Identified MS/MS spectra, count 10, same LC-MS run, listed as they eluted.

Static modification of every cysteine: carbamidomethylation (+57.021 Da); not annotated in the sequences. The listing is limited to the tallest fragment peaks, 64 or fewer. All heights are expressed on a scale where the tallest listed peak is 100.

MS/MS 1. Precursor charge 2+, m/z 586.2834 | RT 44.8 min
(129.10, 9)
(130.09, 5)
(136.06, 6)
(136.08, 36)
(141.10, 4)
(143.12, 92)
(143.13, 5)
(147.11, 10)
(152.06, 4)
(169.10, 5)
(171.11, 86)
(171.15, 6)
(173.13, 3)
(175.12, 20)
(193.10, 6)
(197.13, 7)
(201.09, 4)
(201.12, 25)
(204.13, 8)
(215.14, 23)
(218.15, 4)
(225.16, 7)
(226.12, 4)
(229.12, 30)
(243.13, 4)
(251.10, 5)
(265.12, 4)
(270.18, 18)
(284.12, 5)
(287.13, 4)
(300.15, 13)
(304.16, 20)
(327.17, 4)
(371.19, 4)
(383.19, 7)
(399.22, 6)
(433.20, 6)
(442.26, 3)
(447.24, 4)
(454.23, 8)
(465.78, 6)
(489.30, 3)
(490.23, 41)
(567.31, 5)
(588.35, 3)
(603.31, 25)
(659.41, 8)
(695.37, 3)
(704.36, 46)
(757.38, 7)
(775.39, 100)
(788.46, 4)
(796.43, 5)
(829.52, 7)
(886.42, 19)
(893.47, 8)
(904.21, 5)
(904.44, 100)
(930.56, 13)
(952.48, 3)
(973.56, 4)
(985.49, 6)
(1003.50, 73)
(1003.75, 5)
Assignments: 147.11 is y1+ +K, 204.13 is y2+ +G, 454.23 is y4+ +SY, 567.31 is y5+ +I, 695.37 is y6+ +Q, 796.43 is y7+ +T, 893.47 is y8+ +P, 447.24 is y8++, 129.10 is y1-H2O+, 130.09 is y1-NH3+, 251.10 is a2+, 136.08 is imm. Y
Potential peptides: {"YDPTQISYGK": "probable"}
Share of listed intensity explained: 10%

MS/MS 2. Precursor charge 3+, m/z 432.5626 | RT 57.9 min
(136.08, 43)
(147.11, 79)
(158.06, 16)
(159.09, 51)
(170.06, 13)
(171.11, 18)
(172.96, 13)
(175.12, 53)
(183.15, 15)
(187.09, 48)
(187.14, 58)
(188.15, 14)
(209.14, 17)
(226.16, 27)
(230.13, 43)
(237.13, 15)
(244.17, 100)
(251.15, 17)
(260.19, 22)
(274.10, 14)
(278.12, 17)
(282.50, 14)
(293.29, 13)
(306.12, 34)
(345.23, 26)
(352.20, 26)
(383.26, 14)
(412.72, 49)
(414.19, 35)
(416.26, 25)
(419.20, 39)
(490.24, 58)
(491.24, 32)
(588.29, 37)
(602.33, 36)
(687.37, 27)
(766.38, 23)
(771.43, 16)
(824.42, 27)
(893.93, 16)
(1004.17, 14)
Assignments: 147.11 is y1+ +K, 244.17 is y2+ +P, 416.26 is y4+ +TA, 588.29 is y6+ +GD, 687.37 is y7+ +V, 824.42 is y8+ +H, 412.72 is y8++, 491.24 is b9++, 226.16 is y2-H2O+, 230.13 is a2+, 352.20 is TIH internal, 159.09 is imm. W
Potential peptides: {"AWTIHVGDTAPK": "secure"}
Share of listed intensity explained: 42%

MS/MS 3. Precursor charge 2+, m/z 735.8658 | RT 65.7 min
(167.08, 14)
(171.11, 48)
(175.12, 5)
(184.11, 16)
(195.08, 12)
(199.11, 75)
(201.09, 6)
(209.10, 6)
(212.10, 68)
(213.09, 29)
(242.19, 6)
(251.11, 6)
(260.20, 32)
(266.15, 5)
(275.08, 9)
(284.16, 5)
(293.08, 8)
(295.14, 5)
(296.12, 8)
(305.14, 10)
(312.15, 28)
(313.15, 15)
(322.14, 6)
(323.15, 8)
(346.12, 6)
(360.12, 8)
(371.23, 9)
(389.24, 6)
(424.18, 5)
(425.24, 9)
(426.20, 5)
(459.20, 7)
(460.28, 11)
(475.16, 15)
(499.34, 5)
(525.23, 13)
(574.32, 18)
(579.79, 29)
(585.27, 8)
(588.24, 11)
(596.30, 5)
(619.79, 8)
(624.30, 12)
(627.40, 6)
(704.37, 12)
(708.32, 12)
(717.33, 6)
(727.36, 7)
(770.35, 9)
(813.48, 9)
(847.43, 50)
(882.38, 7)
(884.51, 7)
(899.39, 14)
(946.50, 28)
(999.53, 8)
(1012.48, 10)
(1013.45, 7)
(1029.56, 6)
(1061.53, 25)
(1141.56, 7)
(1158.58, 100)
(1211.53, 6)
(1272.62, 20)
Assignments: 260.20 is y2+ +IK, 389.24 is y3+ +E, 460.28 is y4+ +A, 574.32 is y5+ +N, 847.43 is y7+ +LC, 946.50 is y8+ +V, 1061.53 is y9+ +D, 1158.58 is y10+ +P, 579.79 is y10++, 1272.62 is y11+ +N, 199.11 is b2+ +TP, 313.15 is b3+ +N, 525.23 is b5+ +PD, 624.30 is b6+ +V, 1211.53 is b11+, 242.19 is y2-H2O+, 371.23 is y3-H2O+, 717.33 is y6-NH3+, 1141.56 is y10-NH3+, 295.14 is b3-H2O+, 296.12 is b3-NH3+, 171.11 is a2+, 596.30 is a6+, 727.36 is prec-NH3++, 184.11 is PN-CO internal, 201.09 is AE internal, 212.10 is PN internal, 213.09 is PD internal, 275.08 is CN internal, 312.15 is PDV internal, 346.12 is CNA internal, 424.18 is PNPD internal, 425.24 is PDVL internal, 426.20 is NPDV internal, 459.20 is LCNA internal, 475.16 is CNAE internal, 585.27 is PDVLC internal
Potential peptides: {"TPNPDVLCNAEIK": "secure"}
Share of listed intensity explained: 77%

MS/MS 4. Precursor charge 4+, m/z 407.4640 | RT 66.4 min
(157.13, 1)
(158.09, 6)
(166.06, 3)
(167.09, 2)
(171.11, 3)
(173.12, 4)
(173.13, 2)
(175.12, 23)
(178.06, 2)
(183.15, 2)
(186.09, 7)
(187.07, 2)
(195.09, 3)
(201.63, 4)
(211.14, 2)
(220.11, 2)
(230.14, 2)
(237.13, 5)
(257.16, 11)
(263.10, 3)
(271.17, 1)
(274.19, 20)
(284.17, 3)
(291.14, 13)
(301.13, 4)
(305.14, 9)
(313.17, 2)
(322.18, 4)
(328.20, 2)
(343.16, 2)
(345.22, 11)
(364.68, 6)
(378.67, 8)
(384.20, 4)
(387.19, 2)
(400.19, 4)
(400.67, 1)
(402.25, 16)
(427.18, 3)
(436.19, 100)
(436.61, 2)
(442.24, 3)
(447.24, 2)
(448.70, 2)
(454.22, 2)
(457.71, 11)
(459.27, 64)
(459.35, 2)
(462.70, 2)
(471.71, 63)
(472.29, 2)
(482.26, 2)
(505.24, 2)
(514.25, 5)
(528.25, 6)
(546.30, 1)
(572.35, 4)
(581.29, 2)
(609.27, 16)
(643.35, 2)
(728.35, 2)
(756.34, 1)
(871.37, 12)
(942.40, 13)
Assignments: 175.12 is y1+ +R, 274.19 is y2+ +V, 345.22 is y3+ +A, 173.12 is y3++, 402.25 is y4+ +G, 201.63 is y4++, 459.27 is y5+ +G, 230.14 is y5++, 572.35 is y6+ +L, 187.07 is b2+ +AD, 609.27 is b5+ +REH, 305.14 is b5++, 756.34 is b6+ +F, 378.67 is b6++, 871.37 is b7+ +D, 436.19 is b7++, 942.40 is b8+ +A, 471.71 is b8++, 528.25 is b9++ +L, 158.09 is y1-NH3+, 257.16 is y2-NH3+, 328.20 is y3-NH3+, 442.24 is y5-NH3+, 427.18 is b7-H2O++, 462.70 is b8-H2O++, 728.35 is a6+, 171.11 is LG internal, 186.09 is GGA internal, 263.10 is FD internal
Potential peptides: {"ADREHFDALLGGAVR": "secure"}
Share of listed intensity explained: 80%

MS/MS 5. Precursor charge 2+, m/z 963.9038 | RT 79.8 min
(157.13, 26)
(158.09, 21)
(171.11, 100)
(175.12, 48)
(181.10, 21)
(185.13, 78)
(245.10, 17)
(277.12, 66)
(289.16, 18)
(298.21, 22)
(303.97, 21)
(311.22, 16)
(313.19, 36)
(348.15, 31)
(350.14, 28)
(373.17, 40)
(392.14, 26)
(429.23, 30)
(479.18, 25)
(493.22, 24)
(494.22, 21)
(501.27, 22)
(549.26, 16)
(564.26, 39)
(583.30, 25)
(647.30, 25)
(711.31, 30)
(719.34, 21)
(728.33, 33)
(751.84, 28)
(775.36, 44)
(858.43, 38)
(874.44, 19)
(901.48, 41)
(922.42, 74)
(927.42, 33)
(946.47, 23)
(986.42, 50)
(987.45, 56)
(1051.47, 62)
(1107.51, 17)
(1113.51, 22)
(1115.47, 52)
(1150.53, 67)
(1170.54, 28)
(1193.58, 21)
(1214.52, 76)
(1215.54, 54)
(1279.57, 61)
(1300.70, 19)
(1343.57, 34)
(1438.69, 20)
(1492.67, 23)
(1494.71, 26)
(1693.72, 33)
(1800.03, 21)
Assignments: 175.12 is y1+ +R, 289.16 is y2+ +N, 493.22 is y4+ +GM(ox), 564.26 is y5+ +A, 986.42 is y8+ +FQM(ox), 1115.47 is y9+ +E, 171.11 is b2+ +AV, 373.17 is b4+ +SD, 158.09 is y1-NH3+, 775.36 is y7-CH4SO+, 922.42 is y8-CH4SO+, 1051.47 is y9-CH4SO+, 1343.57 is y11-CH4SO+
Potential peptides: {"AVSDFEYEFQM(ox)AGM(ox)NR": "secure"}
Share of listed intensity explained: 31%

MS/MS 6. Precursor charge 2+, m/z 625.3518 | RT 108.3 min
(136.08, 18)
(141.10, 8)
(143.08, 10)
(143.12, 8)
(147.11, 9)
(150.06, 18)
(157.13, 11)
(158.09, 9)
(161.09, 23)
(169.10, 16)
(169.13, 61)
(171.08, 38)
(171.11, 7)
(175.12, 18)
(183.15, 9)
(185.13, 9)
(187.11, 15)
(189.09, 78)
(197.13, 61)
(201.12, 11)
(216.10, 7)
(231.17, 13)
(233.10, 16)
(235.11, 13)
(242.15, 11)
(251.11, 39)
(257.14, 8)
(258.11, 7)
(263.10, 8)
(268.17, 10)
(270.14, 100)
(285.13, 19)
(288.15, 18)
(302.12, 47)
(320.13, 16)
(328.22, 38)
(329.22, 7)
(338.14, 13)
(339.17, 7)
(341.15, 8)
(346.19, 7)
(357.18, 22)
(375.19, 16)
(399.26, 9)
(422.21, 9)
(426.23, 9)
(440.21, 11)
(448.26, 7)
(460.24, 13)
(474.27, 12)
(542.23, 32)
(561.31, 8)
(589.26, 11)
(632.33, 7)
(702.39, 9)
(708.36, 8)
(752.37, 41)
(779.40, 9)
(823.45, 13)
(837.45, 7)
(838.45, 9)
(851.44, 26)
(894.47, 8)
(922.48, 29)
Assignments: 231.17 is y2+ +VL, 328.22 is y3+ +P, 399.26 is y4+ +A, 285.13 is b2+ +HF, 542.23 is b5+ +AGE, 752.37 is b7+ +PL, 851.44 is b8+ +V, 426.23 is b8++, 922.48 is b9+ +A, 257.14 is a2+
Potential peptides: {"HFAGEPLVAPVL": "secure"}
Share of listed intensity explained: 19%

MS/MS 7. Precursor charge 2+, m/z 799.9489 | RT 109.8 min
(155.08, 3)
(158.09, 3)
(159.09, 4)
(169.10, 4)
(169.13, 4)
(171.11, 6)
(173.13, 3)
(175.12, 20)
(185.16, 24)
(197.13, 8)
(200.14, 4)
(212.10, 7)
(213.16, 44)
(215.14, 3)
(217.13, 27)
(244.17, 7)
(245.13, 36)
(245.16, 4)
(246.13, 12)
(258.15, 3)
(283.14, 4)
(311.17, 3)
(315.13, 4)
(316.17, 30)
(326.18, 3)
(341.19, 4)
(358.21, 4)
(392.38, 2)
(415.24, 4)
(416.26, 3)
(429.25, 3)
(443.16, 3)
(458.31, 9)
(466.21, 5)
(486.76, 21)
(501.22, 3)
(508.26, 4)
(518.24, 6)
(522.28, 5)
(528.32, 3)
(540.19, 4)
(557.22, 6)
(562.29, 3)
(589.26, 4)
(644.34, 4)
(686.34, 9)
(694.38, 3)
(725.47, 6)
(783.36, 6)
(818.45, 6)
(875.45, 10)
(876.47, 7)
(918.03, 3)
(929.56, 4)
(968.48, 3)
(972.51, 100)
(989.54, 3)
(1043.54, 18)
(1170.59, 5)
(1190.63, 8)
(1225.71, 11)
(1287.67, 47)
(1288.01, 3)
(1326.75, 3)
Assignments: 175.12 is y1+ +R, 458.31 is y4+ +IVA, 818.45 is y8+, 875.45 is y9+ +G, 972.51 is y10+ +P, 486.76 is y10++, 1043.54 is y11+ +A, 522.28 is y11++, 1190.63 is y12+ +F, 1287.67 is y13+ +P, 644.34 is y13++, 213.16 is b2+ +LV, 158.09 is y1-NH3+, 185.16 is a2+, 155.08 is PG internal, 169.10 is AP internal, 169.13 is VP-CO internal, 171.11 is VA internal, 197.13 is VP internal, 212.10 is PGG internal, 217.13 is PF-CO internal, 245.13 is PF internal, 283.14 is APGG internal, 316.17 is PFA internal
Potential peptides: {"LVVPFAPGGSTDIVAR": "secure"}
Share of listed intensity explained: 72%

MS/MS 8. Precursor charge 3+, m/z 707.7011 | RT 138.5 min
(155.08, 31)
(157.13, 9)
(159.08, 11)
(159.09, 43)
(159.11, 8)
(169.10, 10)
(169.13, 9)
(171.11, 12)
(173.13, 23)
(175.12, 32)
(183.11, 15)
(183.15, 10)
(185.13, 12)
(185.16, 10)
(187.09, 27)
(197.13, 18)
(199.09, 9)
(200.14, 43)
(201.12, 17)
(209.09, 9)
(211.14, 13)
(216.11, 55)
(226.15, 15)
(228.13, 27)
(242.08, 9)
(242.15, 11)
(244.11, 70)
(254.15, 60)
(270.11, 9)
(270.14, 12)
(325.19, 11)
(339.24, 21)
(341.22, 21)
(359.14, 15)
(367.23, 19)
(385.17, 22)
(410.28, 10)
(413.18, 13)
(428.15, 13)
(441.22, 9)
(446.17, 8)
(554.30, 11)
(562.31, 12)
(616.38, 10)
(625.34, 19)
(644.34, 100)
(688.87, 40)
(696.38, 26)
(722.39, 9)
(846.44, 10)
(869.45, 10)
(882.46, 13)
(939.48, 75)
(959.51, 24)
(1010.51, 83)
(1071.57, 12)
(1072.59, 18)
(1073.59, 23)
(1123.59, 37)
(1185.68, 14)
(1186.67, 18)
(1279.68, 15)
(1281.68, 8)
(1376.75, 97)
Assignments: 175.12 is y1+ +R, 441.22 is y3+ +HE, 554.30 is y4+ +L, 625.34 is y5+ +A, 696.38 is y6+ +A, 882.46 is y7+ +W, 939.48 is y8+ +G, 1010.51 is y9+ +A, 1123.59 is y10+ +I, 562.31 is y10++, 1279.68 is y12+ +GV, 1376.75 is y13+ +P, 688.87 is y13++, 244.11 is b2+ +GW, 359.14 is b3+ +D, 446.17 is b4+ +S, 428.15 is b4-H2O+, 216.11 is a2+, 155.08 is PG internal, 157.13 is IA-CO internal, 169.13 is VP-CO internal, 173.13 is VT-CO internal, 183.11 is VT-H2O internal, 185.13 is IA internal, 197.13 is VP internal, 201.12 is VT internal, 242.15 is IAG internal, 254.15 is VPG internal, 341.22 is GVIA internal, 367.23 is PGVI internal, 159.09 is imm. W
Potential peptides: {"GWDSVTVPGVIAGWAALHER": "secure"}
Share of listed intensity explained: 62%

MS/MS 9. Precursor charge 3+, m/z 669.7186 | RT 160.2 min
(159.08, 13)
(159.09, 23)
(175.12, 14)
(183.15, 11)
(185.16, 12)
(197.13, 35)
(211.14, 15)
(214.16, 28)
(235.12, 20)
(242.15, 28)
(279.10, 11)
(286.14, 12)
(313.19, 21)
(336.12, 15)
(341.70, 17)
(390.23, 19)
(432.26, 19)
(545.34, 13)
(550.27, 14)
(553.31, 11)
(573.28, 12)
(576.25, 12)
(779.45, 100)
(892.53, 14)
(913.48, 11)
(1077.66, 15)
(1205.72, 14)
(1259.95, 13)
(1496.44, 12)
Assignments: 175.12 is y1+ +R, 432.26 is y4+ +GSL, 545.34 is y5+ +I, 341.70 is y6++ +H, 779.45 is y7+ +P, 390.23 is y7++, 892.53 is y8+ +L, 242.15 is b2+ +QL, 913.48 is b8-H2O+, 214.16 is a2+, 211.14 is LP internal, 235.12 is PH internal, 279.10 is YD internal, 286.14 is DGL internal, 313.19 is LQA internal, 336.12 is YDG internal
Potential peptides: {"QLYDGLLQALLPHIGSLR": "probable"}
Share of listed intensity explained: 65%

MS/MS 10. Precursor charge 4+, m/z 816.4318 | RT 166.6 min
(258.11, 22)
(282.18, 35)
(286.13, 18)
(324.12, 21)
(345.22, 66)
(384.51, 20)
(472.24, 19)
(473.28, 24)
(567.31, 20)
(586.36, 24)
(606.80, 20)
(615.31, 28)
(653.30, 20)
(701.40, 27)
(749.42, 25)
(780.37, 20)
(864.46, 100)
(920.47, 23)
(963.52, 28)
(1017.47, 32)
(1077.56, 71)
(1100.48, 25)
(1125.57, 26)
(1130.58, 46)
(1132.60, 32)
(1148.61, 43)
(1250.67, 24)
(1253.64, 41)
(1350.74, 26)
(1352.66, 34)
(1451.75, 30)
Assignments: 345.22 is y3+ +VAR, 473.28 is y4+ +Q, 586.36 is y5+ +I, 749.42 is y6+ +Y, 864.46 is y7+ +D, 963.52 is y8+ +V, 1077.56 is y9+ +N, 1148.61 is y10+ +A, 1451.75 is y13+ +TTT, 472.24 is b5+, 1017.47 is b10+, 1130.58 is y10-H2O+, 1250.67 is y24-H2O++, 567.31 is b6-H2O+, 258.11 is AGE internal
Potential peptides: {"VAAETLCNTGLVVLAGEITTTANVDYIQVAR": "probable"}
Share of listed intensity explained: 58%

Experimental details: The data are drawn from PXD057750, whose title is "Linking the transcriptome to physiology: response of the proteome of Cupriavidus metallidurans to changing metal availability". The sample derives from Cupriavidus metallidurans CH34. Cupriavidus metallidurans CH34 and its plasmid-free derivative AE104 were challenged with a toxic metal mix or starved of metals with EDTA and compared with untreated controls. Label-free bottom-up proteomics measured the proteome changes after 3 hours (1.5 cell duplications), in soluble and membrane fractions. Sample details: medium: Tris-buffered mineral salt medium with sodium gluconate. Digestion: trypsin. The peptide ions were fragmented by HCD; the mass spectrometer was Orbitrap Exploris 480.